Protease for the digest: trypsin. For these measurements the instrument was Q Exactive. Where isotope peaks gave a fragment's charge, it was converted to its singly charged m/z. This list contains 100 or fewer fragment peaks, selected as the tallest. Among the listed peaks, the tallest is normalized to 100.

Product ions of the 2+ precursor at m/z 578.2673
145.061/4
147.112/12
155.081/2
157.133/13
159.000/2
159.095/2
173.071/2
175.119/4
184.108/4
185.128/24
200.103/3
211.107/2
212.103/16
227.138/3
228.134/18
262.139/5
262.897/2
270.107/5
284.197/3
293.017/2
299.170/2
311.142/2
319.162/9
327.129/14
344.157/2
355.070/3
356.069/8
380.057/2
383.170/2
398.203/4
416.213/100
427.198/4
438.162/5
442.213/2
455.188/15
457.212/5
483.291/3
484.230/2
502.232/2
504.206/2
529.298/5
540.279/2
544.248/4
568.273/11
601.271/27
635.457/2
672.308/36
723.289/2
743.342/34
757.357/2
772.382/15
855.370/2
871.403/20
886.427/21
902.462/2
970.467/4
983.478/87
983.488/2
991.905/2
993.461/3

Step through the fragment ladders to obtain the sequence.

For the precursor at m/z 578.2673 in charge state 2+, the neutral mass is 1154.520 Da.

y ions: C-terminus first, starting mass water plus a proton (19.018):
y1 147.112: +128.094 = K
y2 262.139: +115.027 = D
y3 319.162: +57.023 = G
y4 416.213: +97.051 = P
y5 529.298: +113.085 = L/I
y7 772.382: +243.084 = a gap that fits D + Q, or E + N, or G + W (order open)
y8 886.427: +114.045 = N
y9 983.478: +97.051 = P
End of the y ladder to MH+: 172.05 = a gap that fits D + G (order open)

From these steps alone: [172.05]PN[243.084]LPGDK. Mass does not tell L from I, so L stands for either.

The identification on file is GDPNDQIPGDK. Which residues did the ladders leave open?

The gap of 172.05 is GD, calculated 172.048.
The gap of 243.084 is DQ, calculated 243.086.
The peptide's calculated mass is 1154.520 Da.

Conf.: near certain
Labelled peaks: 147.112 is y1 +K | 262.139 is y2 +D | 319.162 is y3 +G | 416.213 is y4 +P | 529.298 is y5 +I | 772.382 is y7 +DQ | 886.427 is y8 +N | 983.478 is y9 +P | 270.107 is b3 +GDP | 398.203 is y4-18 | 723.289 is b7-17 | 145.061 is a2 | 155.081 is PG internal | 184.108 is PN-28 internal | 212.103 is PN internal | 327.129 is DPN internal | 455.188 is PNDQ internal | 568.273 is PNDQI internal